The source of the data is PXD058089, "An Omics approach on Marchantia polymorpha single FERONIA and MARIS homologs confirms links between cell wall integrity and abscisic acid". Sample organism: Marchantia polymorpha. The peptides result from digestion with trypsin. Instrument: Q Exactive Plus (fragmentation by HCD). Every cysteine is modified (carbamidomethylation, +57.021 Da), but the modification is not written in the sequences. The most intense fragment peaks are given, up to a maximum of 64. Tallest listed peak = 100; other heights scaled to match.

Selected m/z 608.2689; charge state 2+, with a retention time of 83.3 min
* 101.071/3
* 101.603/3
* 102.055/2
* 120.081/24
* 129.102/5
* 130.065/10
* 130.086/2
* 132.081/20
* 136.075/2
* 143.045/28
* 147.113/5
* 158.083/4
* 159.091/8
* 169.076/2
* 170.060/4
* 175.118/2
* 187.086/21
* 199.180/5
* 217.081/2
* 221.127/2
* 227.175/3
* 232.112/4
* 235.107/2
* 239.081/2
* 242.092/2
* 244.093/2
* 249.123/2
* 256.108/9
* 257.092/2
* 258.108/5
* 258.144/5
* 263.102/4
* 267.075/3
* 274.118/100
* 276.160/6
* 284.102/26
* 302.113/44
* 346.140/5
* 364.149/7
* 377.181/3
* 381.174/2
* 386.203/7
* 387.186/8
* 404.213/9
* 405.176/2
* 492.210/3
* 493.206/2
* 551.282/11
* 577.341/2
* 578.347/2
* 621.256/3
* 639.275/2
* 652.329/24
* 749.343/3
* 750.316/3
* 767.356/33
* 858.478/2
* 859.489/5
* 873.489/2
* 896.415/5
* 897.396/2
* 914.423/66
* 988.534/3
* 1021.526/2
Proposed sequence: DWFDTFQEK [99%]
Modified residues: none; Theoretical neutral mass: 1214.5244 Da; Mass error: -1.0 ppm; Explained intensity: 73%; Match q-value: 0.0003; Protein's organism: Marchantia polymorpha
Peak assignments:
101.071: immonium Q
102.055: immonium E
120.081: immonium F
129.102: y1-18
130.086: y1-17
147.113: y1
159.091: immonium W
217.081: int(DT)
221.127: int(TF-28)
235.107: int(FD-28)
249.123: int(TF)
258.108: int(QE)
258.144: y2-18
263.102: int(FD)
274.118: a2
284.102: b2-18
302.113: b2
346.140: int(FDT-18)
364.149: int(FDT)
377.181: int(TFQ)
386.203: y3-18
387.186: y3-17
404.213: y3
405.176: int(FQE)
492.210: int(DTFQ)
551.282: y4
652.329: y5
749.343: y6-18
767.356: y6
896.415: y7-18
897.396: y7-17
914.423: y7